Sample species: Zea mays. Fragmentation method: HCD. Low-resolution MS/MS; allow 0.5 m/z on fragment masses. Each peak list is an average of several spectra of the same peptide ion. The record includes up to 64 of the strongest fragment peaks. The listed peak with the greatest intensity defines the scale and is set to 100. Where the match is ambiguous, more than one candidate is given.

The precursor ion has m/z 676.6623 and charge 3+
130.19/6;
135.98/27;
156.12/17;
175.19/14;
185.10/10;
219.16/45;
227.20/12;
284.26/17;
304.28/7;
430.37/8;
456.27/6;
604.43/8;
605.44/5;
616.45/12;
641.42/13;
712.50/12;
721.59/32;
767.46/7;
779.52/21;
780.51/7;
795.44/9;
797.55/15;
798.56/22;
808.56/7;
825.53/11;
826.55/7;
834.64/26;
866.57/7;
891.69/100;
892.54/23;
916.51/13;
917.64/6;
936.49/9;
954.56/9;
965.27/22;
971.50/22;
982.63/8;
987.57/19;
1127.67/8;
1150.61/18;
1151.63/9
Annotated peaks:
y1 +R: 175.19
y6: 616.45
y7 +Y: 779.52
y8 +H: 916.51
y9 +A: 987.57
y10 +Y: 1150.61
y13²⁺ +GPH: 721.59
y15²⁺ +PE: 834.64
y17²⁺ +GG: 891.69
y18²⁺ +F: 965.27
b3 +VFG: 304.28
y13-H2O²⁺: 712.50
y15-H2O²⁺: 825.53
a2: 219.16
a5 or y11³⁺: 430.37
y7 iso1: 780.51
y8 iso1: 917.64
y10 iso1: 1151.63
Possible peptides: {"VFGGPEGPHYAHYDLVGGR": 0.99}
PTMs: none | Monoisotopic mass: 2026.9650 Da | Backbone bonds with an ion: 11 of 18 | Order not fixed by the main ion series: P5-E6, G7-H9, D14-G18